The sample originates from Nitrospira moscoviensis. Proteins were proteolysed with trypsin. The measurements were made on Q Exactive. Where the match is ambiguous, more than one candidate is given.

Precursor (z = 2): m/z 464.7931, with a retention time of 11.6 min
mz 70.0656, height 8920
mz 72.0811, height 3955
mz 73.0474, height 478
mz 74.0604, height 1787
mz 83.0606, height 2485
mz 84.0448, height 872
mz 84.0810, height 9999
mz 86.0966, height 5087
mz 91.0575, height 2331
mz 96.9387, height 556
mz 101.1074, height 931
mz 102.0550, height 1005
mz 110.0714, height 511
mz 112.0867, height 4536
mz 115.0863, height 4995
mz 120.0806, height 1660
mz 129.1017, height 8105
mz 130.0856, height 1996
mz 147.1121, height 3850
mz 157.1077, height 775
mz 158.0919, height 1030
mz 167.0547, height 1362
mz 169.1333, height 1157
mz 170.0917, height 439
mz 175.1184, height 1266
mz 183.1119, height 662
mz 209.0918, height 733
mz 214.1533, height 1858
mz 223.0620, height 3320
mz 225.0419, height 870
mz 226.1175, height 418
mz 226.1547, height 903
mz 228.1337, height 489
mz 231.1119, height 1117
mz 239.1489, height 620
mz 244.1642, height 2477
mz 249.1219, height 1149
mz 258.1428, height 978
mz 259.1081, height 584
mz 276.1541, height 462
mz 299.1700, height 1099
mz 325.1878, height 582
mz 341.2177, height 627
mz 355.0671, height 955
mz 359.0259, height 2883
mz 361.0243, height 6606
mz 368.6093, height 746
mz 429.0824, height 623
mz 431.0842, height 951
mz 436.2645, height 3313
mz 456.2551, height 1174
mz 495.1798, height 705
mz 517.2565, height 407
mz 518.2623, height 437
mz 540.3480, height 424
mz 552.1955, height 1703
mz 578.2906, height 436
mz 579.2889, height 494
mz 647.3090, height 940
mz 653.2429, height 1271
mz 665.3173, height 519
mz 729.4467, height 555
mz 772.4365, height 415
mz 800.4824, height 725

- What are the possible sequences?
  KAVQLIEK
Est. probability: 0.99

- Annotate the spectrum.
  {"84.0810": "K-NH3 immonium", "129.1017": "y1-H2O", "86.0966": "L/I immonium", "72.0811": "V immonium", "147.1121": "y1", "130.0856": "y1-NH3", "102.0550": "E immonium", "258.1428": "y2-H2O", "101.1074": "a1", "84.0448": "E-H2O immonium", "800.4824": "y7", "183.1119": "b2-NH3", "729.4467": "y6", "276.1541": "y2", "540.3480": "b5"}

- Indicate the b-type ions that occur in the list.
  b5.